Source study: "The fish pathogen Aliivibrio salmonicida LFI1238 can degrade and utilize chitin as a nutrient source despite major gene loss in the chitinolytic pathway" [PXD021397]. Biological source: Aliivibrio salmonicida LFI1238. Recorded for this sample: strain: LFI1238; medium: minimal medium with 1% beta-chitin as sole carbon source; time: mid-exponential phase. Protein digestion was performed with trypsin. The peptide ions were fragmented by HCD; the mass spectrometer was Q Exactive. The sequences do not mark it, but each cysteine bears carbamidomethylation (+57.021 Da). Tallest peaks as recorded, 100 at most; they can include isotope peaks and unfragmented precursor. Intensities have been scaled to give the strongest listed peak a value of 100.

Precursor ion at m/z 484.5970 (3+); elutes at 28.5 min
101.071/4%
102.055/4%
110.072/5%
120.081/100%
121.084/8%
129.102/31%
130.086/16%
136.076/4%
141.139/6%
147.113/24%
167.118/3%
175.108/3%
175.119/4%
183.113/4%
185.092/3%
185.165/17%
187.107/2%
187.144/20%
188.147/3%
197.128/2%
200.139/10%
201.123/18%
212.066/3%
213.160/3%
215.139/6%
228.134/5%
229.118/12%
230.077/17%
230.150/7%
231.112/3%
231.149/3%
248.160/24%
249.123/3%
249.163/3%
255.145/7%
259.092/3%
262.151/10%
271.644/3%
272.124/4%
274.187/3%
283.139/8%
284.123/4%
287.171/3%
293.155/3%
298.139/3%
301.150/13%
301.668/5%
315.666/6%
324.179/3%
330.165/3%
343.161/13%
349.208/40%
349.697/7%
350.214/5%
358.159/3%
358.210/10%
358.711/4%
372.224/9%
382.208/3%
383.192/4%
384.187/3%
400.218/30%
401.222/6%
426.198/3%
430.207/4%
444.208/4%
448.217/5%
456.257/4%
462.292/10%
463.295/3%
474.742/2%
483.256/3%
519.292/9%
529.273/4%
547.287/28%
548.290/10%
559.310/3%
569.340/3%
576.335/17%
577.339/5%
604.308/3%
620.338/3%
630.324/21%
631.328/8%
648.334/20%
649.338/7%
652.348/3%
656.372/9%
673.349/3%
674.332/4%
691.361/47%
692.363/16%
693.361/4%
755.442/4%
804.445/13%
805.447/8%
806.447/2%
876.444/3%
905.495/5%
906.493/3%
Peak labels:
147.113 y1
248.160 y2
349.208 y3
175.108 y3^2
462.292 y4
576.335 y5
691.361 y6
804.445 y7
905.495 y8
301.150 b3
400.218 b4
547.287 b5
648.334 b6
876.444 b8
129.102 y1-H2O
130.086 y1-NH3
230.150 y2-H2O
559.310 y5-NH3
673.349 y6-H2O
674.332 y6-NH3
283.139 b3-H2O
284.123 b3-NH3
382.208 b4-H2O
383.192 b4-NH3
529.273 b5-H2O
630.324 b6-H2O
315.666 b6-H2O^2
372.224 a4
519.292 a5
620.338 a6
187.144 TL-CO internal
197.128 TL-H2O internal
200.139 NI-CO internal
201.123 LD-CO internal
215.139 TL internal
228.134 NI internal
229.118 LD internal
230.077 DN internal
231.112 FT-H2O internal
249.123 FT internal
272.124 GDV internal
330.165 TLD internal
343.161 LDN internal
444.208 TLDN internal
120.081 imm. F
121.084 imm. F 13C
188.147 TL-CO internal 13C
249.163 y2 13C
350.214 y3 13C
401.222 b4 13C
463.295 y4 13C
548.290 b5 13C
577.339 y5 13C
631.328 b6-H2O 13C
649.338 b6 13C
692.363 y6 13C
693.361 y6 13C2
805.447 y7 13C
806.447 y7 13C2
906.493 y8 13C
Top candidate: KGDVFTLDNITTK
Estimated confidence: firm
Modified residues: none
Elemental formula: C64H106N16O22
Calculated monoisotopic mass: 1450.7668 Da
Mass error: +1.7 ppm
Share of listed intensity explained: 80%
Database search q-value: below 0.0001
Protein match: Sialic acid synthase NeuB (neuB, B6EHB9)
Order not fixed by the main ion series: K1-D3